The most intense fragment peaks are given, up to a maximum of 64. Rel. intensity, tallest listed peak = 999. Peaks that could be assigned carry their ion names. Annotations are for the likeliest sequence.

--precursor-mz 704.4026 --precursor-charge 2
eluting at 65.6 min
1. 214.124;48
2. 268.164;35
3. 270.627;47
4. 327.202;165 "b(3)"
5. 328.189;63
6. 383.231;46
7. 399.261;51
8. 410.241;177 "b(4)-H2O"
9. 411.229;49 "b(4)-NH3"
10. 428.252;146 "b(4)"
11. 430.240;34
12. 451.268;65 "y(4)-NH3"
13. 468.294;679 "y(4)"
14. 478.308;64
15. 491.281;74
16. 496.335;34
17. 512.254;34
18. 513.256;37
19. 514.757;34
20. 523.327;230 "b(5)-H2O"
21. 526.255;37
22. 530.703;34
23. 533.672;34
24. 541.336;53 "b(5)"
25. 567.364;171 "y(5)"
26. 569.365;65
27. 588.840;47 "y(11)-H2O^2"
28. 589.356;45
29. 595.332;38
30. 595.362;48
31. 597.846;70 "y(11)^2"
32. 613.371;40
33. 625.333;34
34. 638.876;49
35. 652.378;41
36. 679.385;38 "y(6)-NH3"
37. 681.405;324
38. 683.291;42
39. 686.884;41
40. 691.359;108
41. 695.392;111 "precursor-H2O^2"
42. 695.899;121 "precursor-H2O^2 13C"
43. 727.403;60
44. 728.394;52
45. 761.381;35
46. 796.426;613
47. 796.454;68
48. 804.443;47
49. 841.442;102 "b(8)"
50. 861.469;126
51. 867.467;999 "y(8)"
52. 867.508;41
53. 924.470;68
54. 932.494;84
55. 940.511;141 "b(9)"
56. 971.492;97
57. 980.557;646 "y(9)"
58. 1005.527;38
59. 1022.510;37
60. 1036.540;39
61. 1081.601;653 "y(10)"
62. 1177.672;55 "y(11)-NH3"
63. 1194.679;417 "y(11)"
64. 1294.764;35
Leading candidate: NVITLGNEVPVPR
Match probability: 90%
Other possibilities: NVITLGENVPVPR (prob. 10%)
Error: +1.8 ppm; Matched intensity: 63%; Bond coverage: 6 of 12; Precursor neutral mass: 1406.791 Da; Order taken from the database: N1-V2, G6-E8, P10-R13

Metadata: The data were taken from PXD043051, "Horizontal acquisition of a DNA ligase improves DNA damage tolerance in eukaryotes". Derived from Adineta vaga. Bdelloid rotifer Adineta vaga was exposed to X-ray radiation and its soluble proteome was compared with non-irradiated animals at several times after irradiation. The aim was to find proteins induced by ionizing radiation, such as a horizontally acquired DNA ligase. Experimental condition: material: whole animal soluble protein extract. Peptides were generated by digestion with trypsin. The mass spectrometer used for acquisition was timsTOF Pro.